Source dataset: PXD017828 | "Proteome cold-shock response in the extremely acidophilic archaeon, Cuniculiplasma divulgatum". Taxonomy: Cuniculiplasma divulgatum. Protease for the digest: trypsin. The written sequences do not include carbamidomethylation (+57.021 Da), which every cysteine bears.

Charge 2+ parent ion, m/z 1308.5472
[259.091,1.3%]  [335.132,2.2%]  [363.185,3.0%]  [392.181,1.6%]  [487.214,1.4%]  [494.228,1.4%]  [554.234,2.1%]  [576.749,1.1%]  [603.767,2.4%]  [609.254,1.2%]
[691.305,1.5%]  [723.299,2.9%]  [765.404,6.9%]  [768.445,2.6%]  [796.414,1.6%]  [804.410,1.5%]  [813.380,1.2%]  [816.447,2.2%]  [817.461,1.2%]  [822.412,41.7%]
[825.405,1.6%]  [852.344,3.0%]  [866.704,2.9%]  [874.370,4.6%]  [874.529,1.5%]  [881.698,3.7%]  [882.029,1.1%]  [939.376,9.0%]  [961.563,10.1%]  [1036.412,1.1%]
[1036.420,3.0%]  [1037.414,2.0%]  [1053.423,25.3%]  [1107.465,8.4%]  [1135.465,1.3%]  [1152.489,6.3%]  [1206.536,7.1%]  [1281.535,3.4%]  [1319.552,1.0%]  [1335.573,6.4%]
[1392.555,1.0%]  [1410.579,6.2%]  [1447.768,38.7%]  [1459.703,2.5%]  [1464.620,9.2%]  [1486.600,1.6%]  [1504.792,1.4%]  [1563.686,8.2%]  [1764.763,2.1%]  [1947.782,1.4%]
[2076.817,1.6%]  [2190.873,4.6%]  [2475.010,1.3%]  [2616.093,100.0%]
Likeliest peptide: YGNLNESEEAVEEVNSENDMSEK (prob. 0.99)
PTMs: none
Elemental formula: C105H162N28O48S
Monoisotopic mass: 2615.0817 Da
Explained intensity: 58%
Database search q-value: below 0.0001
Protein match: Single-stranded DNA-binding protein (CPM_0454, A0A1N5T734)
Taxon: Cuniculiplasma divulgatum
Measured neutral mass: 2615.080 Da
Residues whose order the peaks leave open: Y1-N3, L4-E6, S7-E9, S21-K23
Annotated peaks:
[259.091,1.3%](?)  [335.132,2.2%](b3)  [363.185,3.0%](y3)  [392.181,1.6%](?)  [487.214,1.4%](?)  [494.228,1.4%](y4)  [554.234,2.1%](?)  [576.749,1.1%](?)  [603.767,2.4%](?)  [609.254,1.2%](y5)
[691.305,1.5%](b6)  [723.299,2.9%](y6)  [765.404,6.9%](?)  [768.445,2.6%](?)  [796.414,1.6%](?)  [804.410,1.5%](?)  [813.380,1.2%](?)  [816.447,2.2%](?)  [817.461,1.2%](?)  [822.412,41.7%](?)
[825.405,1.6%](?)  [852.344,3.0%](y7)  [866.704,2.9%](?)  [874.370,4.6%](?)  [874.529,1.5%](?)  [881.698,3.7%](?)  [882.029,1.1%](?)  [939.376,9.0%](y8)  [961.563,10.1%](?)  [1036.412,1.1%](?)
[1036.420,3.0%](b9)  [1037.414,2.0%](?)  [1053.423,25.3%](y9)  [1107.465,8.4%](b10)  [1135.465,1.3%](y10-NH3)  [1152.489,6.3%](y10)  [1206.536,7.1%](b11)  [1281.535,3.4%](y11)  [1319.552,1.0%](?)  [1335.573,6.4%](b12)
[1392.555,1.0%](y12-H2O)  [1410.579,6.2%](y12)  [1447.768,38.7%](?)  [1459.703,2.5%](?)  [1464.620,9.2%](b13)  [1486.600,1.6%](?)  [1504.792,1.4%](?)  [1563.686,8.2%](b14)  [1764.763,2.1%](b16)  [1947.782,1.4%](?)
[2076.817,1.6%](?)  [2190.873,4.6%](?)  [2475.010,1.3%](?)  [2616.093,100.0%](parent)